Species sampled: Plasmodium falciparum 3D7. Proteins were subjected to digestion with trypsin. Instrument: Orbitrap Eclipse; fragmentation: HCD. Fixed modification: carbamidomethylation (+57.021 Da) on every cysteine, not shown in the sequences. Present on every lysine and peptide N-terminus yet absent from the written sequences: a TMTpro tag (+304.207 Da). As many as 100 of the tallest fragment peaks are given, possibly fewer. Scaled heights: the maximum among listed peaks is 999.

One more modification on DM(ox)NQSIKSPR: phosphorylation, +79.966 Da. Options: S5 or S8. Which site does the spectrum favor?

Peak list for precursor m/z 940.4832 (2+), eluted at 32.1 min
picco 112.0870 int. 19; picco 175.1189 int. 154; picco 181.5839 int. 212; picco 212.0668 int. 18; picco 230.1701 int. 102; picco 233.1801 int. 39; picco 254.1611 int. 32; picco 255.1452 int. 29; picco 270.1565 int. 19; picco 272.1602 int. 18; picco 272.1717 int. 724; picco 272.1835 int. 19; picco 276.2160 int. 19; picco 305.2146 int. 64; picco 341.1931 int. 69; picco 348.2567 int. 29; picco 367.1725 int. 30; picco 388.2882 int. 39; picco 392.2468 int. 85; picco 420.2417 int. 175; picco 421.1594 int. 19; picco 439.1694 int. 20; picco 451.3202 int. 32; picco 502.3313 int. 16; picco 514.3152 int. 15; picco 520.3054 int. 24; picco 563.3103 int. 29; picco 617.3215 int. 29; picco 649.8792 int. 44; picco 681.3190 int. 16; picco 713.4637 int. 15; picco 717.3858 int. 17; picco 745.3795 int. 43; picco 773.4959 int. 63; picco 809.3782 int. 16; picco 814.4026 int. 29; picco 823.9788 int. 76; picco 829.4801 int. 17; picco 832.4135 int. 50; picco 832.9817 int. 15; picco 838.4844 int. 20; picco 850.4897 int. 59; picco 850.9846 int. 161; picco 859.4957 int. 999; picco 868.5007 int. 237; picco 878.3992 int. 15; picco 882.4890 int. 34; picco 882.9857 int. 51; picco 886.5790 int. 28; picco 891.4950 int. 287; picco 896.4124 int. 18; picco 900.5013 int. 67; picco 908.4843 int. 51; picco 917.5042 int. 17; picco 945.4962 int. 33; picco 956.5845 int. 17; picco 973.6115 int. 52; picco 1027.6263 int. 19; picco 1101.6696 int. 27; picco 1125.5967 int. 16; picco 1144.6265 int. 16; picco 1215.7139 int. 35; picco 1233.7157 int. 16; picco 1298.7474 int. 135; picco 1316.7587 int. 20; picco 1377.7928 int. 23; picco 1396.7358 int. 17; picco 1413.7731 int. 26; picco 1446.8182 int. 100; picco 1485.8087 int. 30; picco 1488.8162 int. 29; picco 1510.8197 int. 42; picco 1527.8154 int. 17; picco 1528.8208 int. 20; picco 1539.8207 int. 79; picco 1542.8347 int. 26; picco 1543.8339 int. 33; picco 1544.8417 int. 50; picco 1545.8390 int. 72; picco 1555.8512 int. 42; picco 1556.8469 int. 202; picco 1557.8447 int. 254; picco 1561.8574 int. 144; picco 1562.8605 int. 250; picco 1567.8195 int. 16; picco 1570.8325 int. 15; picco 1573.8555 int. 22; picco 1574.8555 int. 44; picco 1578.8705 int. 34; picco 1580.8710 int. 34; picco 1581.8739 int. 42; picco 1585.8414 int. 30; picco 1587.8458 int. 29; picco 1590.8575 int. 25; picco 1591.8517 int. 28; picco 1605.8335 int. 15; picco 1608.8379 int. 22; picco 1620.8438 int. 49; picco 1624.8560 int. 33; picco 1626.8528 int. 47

Localization to S8 is in line with y3 at 439.1694 and b5 at 896.4124; localization to S5 is not. Site = S8; peptide = DM(ox)NQSIKS(ph)PR.

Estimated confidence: confident, 99%
Annotated peaks: imm. R-NH3 (112.0870), y1 (175.1189), y2-H2O (254.1611), y2-NH3 (255.1452), y2 (272.1717), intact tag (305.2146), y3-H3PO4 (341.1931), a1 (392.2468), b1 (420.2417), y3-H2O (421.1594), y3 (439.1694), b3-CH4SO (617.3215), b3 (681.3190), b4-CH4SO (745.3795), y4-H3PO4 (773.4959), b4 (809.3782), b5-CH4SO (832.4135), b5-H2O (878.3992), y5-H3PO4 (886.5790), prec-H3PO4++ (891.4950), b5 (896.4124), prec-CH4SO++ (908.4843), b6-CH4SO (945.4962), y6-H3PO4 (973.6115), y7-H3PO4 (1101.6696), y8-H3PO4 (1215.7139), b7-CH4SO (1377.7928), y9-CH4SO (1396.7358), b8-H3PO4 (1510.8197)